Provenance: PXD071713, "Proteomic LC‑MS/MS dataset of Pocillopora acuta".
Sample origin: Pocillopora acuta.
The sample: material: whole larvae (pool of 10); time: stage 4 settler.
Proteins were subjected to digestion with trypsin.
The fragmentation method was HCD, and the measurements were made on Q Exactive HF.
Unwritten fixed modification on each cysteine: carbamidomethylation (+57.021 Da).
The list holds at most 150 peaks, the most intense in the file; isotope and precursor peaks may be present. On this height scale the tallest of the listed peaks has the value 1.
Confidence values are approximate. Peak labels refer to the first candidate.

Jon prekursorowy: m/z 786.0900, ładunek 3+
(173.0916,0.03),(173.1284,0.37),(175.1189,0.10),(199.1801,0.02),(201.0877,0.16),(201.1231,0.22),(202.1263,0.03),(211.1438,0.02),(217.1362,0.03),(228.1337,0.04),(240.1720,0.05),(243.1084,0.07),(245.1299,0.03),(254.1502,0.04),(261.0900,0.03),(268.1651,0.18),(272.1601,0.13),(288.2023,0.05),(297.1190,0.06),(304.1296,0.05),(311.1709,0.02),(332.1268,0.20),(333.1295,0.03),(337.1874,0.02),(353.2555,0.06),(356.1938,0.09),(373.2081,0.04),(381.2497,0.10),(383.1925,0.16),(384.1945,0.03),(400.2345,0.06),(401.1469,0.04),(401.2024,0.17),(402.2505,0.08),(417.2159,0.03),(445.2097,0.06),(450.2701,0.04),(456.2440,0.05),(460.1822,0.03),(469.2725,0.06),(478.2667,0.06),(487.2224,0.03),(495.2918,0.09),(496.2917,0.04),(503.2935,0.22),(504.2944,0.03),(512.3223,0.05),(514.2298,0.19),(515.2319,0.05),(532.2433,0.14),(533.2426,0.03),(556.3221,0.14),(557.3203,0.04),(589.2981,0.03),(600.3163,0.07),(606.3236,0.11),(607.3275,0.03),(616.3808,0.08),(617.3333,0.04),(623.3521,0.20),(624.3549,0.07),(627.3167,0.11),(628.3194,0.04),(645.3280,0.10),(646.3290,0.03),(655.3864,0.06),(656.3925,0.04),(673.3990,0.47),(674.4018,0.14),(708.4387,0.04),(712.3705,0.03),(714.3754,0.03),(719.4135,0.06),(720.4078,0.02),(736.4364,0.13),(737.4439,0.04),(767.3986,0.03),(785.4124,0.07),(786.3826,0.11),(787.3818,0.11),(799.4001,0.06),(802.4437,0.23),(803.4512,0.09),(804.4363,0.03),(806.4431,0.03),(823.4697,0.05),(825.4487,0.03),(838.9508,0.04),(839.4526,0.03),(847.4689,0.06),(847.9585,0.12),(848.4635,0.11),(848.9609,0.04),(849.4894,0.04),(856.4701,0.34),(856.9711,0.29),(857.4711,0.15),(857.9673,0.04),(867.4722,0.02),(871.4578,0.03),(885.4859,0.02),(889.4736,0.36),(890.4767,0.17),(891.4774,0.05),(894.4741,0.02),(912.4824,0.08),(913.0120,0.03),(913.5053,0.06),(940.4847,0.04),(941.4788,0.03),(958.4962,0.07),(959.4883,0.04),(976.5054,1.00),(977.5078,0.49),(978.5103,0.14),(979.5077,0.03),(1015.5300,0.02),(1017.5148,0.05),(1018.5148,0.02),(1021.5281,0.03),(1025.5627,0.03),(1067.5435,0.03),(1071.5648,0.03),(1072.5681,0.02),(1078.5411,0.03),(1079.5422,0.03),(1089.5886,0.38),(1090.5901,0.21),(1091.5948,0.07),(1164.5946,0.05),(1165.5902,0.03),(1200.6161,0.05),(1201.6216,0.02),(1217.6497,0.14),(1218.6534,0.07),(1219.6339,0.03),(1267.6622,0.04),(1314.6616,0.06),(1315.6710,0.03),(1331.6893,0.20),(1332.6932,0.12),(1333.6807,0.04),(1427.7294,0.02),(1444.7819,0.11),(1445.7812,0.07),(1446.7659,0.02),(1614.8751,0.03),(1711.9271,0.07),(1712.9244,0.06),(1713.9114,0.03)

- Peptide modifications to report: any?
  None.

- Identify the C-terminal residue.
  R = arginine.

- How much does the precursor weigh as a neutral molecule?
  With 1.00728 as the proton mass, (m/z − 1.00728) × 3 = 2355.248 Da.

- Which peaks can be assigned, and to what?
  y1 +R: 175.1189
y2 +L: 288.2023
y4 +TN: 503.2935
y5 +L: 616.3808
y6 +G: 673.3990
y7 +E: 802.4437
y8 +S: 889.4736
y9 +S: 976.5054
y10 +L: 1089.5886
y11 +Q: 1217.6497
y12 +N: 1331.6893
y13 +L: 1444.7819
y15 +GI: 1614.8751
y16 +P: 1711.9271
y16 2+: 856.4701
y17 2+ +L: 913.0120
b2 +SI: 201.1231
b3 +A: 272.1601
b4 +E: 401.2024
b5 +M: 532.2433
b6 +L: 645.3280
b8 +PG: 799.4001
b9 +I: 912.4824
b10 +L: 1025.5627
b12 +NQ: 1267.6622
y6-H2O: 655.3864
y8-H2O: 871.4578
y9-H2O: 958.4962
y11-NH3: 1200.6161
y11-H2O 2+: 600.3163
y12-NH3: 1314.6616
y13-NH3 2+: 714.3754
y16-H2O 2+: 847.4689
y16-NH3 2+: 847.9585
b3-H2O: 254.1502
b4-H2O: 383.1925
b5-H2O: 514.2298
b6-H2O: 627.3167
b9-H2O: 894.4741
a2: 173.1284
a4: 373.2081
a6: 617.3333
int(AE-CO): 173.0916
int(AE): 201.0877
int(LP): 211.1438
int(ML-CO): 217.1362
int(LN): 228.1337
int(NQ): 243.1084
int(ML): 245.1299
int(EM): 261.0900
int(LPG): 268.1651
int(AEM): 332.1268
int(LNQ): 356.1938
int(LPGI): 381.2497
int(IAEM): 445.2097
int(PGILN): 495.2918
int(PGILNQ): 623.3521
b2 iso1: 202.1263
int(AEM) iso1: 333.1295
b4-H2O iso1: 384.1945
int(PGILN) iso1: 496.2917
y4 iso1: 504.2944
b5-H2O iso1: 515.2319
b5 iso1: 533.2426
int(PGILNQ) iso1: 624.3549
b6-H2O iso1: 628.3194
b6 iso1: 646.3290
y6-H2O iso1: 656.3925
y6 iso1: 674.4018
y7 iso1: 803.4512
y16-NH3 2+ iso1: 848.4635
y16-NH3 2+ iso2: 848.9609
y16 2+ iso1: 856.9711
y16 2+ iso2: 857.4711
y16 2+ iso3: 857.9673
y8 iso1: 890.4767
y8 iso2: 891.4774
y9 iso1: 977.5078
y9 iso2: 978.5103
y9 iso3: 979.5077
y10 iso1: 1090.5901
y10 iso2: 1091.5948
y11-NH3 iso1: 1201.6216
y11 iso1: 1218.6534
y12-NH3 iso1: 1315.6710
y12 iso1: 1332.6932
y13 iso1: 1445.7812
y16 iso1: 1712.9244

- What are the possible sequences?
  SIAEMLPGILNQLSSEGLTNLR
Estimated confidence: 99%

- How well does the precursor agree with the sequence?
  Since the calculated m/z is 786.0895, the error works out to +0.6 ppm.

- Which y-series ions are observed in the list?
  y1, y2, y4, y5, y6, y7, y8, y9, y10, y11, y12, y13, y15, y16 and y17.

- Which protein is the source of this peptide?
  Transcription factor BTF3 (pdam_00015091, A0A3M6UMN4, Pocillopora damicornis), residues 105 to 126; the same sequence is also encoded elsewhere (other genes: 2).